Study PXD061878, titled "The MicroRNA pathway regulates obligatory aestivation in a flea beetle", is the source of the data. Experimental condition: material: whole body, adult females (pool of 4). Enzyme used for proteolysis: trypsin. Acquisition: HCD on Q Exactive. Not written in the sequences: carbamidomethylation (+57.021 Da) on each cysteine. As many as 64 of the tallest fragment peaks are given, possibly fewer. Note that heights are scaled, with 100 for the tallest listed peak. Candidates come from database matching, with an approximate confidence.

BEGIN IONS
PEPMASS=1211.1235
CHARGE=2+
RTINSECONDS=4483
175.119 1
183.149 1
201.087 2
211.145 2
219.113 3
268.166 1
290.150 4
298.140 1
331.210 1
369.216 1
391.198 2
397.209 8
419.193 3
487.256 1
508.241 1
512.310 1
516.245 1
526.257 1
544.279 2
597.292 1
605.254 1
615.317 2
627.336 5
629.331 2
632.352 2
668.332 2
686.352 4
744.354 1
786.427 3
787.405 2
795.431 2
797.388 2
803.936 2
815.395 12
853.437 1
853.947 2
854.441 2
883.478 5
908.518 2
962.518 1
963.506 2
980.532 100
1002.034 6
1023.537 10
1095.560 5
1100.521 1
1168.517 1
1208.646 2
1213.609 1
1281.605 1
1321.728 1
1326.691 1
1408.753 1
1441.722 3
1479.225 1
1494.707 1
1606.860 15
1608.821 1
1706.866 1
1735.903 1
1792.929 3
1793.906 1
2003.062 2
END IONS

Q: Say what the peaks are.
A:
y1 +R: 175.119
y3 +GV: 331.210
y6 +PGF: 632.352
y8 +PG: 786.427
y9 +P: 883.478
y10 +P: 980.532
y11 +D: 1095.560
y12 +I: 1208.646
y13 +L: 1321.728
y14 +S: 1408.753
y16 +PT: 1606.860
y16++: 803.936
y17 +E: 1735.903
y18 +G: 1792.929
y20 +PL: 2003.062
y20++: 1002.034
b2 +FA: 219.113
b3 +A: 290.150
b4 +E: 419.193
b5 +P: 516.245
b6 +L: 629.331
b7 +G: 686.352
b8 +E: 815.395
b11 +PTS: 1100.521
b12 +L: 1213.609
b13 +I: 1326.691
b14 +D: 1441.722
y10-NH3: 963.506
b8-H2O: 797.388
a4: 391.198
a8: 787.405
int(PL-CO): 183.149
int(AE): 201.087
int(PL): 211.145
int(PLG): 268.166
int(AEP): 298.140
int(EPLG): 397.209
int(PTSLI): 512.310
int(PTSLID): 627.336

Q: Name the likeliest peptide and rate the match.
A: FAAEPLGEPTSLIDPPPGPGFGVR (prob. 99%)

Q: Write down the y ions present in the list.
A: y1, y3, y6, y8, y9, y10, y11, y12, y13, y14, y16, y17, y18 and y20.

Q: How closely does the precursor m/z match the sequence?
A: Using the theoretical m/z of 1211.1261, one obtains an error of -2.1 ppm.